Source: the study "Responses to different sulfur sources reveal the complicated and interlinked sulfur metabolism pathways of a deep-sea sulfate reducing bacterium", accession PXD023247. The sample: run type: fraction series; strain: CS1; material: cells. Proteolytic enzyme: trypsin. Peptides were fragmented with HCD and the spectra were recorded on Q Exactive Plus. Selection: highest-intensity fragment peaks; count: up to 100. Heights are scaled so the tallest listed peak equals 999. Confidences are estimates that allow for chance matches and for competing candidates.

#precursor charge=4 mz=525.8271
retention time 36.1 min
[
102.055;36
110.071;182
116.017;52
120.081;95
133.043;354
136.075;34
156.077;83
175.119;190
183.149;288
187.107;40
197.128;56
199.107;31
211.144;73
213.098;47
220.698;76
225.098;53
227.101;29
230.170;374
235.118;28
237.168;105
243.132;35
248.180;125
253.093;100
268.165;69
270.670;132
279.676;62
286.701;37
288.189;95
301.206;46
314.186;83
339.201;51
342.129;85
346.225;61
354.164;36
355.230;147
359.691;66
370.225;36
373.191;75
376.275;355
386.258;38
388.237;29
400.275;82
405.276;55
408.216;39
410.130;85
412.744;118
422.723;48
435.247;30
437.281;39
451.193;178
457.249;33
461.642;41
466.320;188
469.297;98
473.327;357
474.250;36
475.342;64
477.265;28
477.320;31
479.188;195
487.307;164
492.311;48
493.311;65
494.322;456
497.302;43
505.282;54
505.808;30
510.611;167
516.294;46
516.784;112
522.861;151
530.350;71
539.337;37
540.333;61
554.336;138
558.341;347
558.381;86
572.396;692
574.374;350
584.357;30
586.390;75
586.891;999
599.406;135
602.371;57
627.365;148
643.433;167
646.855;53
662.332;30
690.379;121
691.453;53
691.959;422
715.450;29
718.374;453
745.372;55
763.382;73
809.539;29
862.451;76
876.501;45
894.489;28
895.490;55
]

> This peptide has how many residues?
A total of 14 residues.

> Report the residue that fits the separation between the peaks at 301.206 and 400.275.
The interval measures 99.069 and matches valine (V), residue mass 99.068.

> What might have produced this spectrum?
(+229.16)-AVSAC(+57.02)PLGAIK(+229.16)PTK(+229.16)
Match confidence: 0.99

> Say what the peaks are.
133.04 (imm. C(cam)); 230.17 (whole tag); 268.17 (int. PLG); 301.21 (b1); 339.20 (int. PLGA); 355.23 (int. LGAI); 376.28 (y1); 400.28 (b2); 461.64 (y9+++); 466.32 (y4++); 469.30 (b3-H2O); 477.32 (y2); 487.31 (b3); 522.86 (y5++); 530.35 (a4); 540.33 (b4-H2O); 558.34 (b4); 558.38 (y6++); 574.37 (y3); 586.89 (y7++); 599.41 (int. GAIK(+229.16)); 643.43 (y8++); 690.38 (a5); 691.96 (y9++); 718.37 (b5); 809.54 (int. PLGAIK(+229.16))